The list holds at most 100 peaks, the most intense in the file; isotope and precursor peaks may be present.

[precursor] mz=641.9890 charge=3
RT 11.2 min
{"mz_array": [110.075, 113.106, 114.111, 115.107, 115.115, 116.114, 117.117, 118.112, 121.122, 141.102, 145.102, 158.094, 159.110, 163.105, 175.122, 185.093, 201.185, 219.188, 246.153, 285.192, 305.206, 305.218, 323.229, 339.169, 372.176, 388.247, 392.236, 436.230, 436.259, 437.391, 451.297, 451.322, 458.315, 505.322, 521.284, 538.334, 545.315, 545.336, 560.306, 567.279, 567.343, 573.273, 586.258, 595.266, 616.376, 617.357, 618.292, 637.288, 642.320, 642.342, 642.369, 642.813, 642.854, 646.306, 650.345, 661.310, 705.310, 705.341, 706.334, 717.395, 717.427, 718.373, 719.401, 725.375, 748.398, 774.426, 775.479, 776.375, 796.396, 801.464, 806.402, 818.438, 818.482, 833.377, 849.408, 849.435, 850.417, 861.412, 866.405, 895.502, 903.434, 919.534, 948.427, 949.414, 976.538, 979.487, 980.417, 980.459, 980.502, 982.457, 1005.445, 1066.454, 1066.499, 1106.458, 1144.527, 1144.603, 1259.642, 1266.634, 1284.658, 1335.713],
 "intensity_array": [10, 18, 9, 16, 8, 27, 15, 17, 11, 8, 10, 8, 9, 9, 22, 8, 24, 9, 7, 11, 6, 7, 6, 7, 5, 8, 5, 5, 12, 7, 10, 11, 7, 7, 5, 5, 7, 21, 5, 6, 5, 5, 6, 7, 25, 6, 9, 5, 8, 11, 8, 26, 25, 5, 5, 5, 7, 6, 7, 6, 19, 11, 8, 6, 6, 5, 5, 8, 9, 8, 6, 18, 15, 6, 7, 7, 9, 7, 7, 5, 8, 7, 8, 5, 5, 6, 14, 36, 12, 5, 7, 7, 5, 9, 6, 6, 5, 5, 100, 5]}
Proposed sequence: no confident match

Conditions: The material is from Arachis hypogaea. Experimental condition: run type: fraction series; material: shell; extract: high-pH reversed-phase peptide fraction; itraq channels: mixed treatment conditions. Protease used: trypsin. Spectra were acquired on TripleTOF 5600.